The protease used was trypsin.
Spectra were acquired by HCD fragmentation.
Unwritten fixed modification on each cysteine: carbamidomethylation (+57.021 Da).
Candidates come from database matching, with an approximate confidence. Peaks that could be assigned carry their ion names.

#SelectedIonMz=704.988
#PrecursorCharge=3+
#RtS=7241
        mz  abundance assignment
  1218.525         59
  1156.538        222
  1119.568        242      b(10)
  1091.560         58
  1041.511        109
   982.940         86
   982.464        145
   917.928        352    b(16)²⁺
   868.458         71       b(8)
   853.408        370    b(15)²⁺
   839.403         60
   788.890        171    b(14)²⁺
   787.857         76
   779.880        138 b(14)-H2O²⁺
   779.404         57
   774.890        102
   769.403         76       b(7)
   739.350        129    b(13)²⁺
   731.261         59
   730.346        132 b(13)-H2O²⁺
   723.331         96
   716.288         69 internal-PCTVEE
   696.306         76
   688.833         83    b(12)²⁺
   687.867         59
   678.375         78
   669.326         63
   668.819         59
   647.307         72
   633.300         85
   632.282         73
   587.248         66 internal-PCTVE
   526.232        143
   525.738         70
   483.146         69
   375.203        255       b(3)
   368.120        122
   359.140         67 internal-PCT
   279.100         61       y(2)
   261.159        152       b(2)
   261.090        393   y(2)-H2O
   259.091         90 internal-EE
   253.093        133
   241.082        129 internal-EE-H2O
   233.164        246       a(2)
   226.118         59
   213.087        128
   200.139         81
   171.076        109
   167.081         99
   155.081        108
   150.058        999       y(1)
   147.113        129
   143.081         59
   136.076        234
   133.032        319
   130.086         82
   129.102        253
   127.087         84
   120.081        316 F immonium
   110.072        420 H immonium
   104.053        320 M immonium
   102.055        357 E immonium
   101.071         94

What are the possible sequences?
LFNISGHVNHPCTVEEEM [99%]

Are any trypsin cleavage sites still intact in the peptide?
No missed cleavages.

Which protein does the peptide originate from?
NADH dehydrogenase [ubiquinone] flavoprotein 1, mitochondrial (NDUFV1, P49821), residues 275 to 292.